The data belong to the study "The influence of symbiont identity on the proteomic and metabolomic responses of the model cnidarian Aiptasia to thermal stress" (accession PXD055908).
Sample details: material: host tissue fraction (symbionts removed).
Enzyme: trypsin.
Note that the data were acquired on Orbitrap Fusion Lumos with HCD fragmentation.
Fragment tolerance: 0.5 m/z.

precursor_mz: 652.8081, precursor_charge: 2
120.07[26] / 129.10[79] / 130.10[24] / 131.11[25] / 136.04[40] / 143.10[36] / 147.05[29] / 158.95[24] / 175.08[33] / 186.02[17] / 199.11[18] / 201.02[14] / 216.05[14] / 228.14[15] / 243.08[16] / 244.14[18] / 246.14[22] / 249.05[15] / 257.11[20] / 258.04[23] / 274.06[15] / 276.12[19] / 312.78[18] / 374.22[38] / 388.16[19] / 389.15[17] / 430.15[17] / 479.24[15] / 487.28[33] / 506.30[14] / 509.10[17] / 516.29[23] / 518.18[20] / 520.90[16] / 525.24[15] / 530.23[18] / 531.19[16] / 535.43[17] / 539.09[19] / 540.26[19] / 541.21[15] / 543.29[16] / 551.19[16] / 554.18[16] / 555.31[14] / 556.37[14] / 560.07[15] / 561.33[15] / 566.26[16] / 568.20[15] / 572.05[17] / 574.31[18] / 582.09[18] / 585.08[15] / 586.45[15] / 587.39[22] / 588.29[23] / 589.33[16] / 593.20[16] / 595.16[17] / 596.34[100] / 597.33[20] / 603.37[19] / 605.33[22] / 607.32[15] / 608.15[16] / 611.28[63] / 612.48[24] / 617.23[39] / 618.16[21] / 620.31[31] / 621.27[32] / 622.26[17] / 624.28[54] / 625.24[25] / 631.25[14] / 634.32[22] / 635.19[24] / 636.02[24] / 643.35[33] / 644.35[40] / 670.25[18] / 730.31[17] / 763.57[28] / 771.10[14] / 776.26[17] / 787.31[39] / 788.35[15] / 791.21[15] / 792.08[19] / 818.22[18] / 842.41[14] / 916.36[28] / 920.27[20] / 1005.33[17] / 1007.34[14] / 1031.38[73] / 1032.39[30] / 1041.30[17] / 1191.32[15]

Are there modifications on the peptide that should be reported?
Yes, it has carbamidomethylation on C2.

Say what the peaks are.
y1 +R 175.08 | y3 +QA 374.22 | y4 +I 487.28 | y5 +H 624.28 | y5++ 312.78 | y6 +Y 787.31 | y7 +E 916.36 | y8 +D 1031.38 | y8++ 516.29 | y9 +C(cam) 1191.32 | y9++ 596.34 | b2 +IC(cam) 274.06 | b4 +DE 518.18 | b6 +YH 818.22 | y2 or a2 246.14 | parent-H2O++ 643.35 | Imm-Y 136.04 | y5 M+1 625.24 | y6 M+1 788.35 | y8 M+1 1032.39

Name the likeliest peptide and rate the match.
IC(cam)DEYHIQAR
Estimated confidence: secure, 99%